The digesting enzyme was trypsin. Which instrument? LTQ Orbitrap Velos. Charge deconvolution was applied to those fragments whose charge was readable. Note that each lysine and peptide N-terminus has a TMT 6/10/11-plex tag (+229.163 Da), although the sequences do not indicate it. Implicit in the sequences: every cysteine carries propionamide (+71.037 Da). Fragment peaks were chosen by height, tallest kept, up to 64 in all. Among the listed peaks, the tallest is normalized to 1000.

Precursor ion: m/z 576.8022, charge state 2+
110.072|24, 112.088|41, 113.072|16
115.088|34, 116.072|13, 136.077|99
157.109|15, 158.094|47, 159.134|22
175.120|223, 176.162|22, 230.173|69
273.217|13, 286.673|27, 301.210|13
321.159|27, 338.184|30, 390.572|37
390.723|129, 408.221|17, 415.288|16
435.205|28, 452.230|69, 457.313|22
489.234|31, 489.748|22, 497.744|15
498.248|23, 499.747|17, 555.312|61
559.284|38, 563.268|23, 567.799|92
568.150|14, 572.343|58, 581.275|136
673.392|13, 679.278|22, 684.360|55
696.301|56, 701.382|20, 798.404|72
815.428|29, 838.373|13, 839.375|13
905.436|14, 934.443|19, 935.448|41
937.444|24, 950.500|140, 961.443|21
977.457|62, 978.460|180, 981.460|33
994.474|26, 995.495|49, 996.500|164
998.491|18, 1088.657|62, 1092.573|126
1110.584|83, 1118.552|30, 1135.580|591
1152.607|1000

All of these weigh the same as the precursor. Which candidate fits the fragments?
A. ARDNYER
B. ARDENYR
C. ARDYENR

The peptide is ARDENYR (B). Matched ions (b and y): 7 for A, 12 for B and 7 for C.

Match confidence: 99%
Labelled peaks: 112.088 imm R-NH3, 136.077 imm Y, 157.109 y1-H2O, 158.094 y1-NH3, 175.120 y1, 230.173 whole tag, 273.217 a1, 301.210 b1, 321.159 y2-NH3, 338.184 y2, 408.221 b5 2+, 435.205 y3-NH3, 452.230 y3, 457.313 b2, 489.748 b6 2+, 555.312 b3-NH3, 563.268 y4-H2O, 567.799 parent-H2O 2+, 572.343 b3, 581.275 y4, 673.392 a4, 679.278 y5-NH3, 684.360 b4-NH3, 696.301 y5, 701.382 b4, 798.404 b5-NH3, 815.428 b5, 1152.607 parent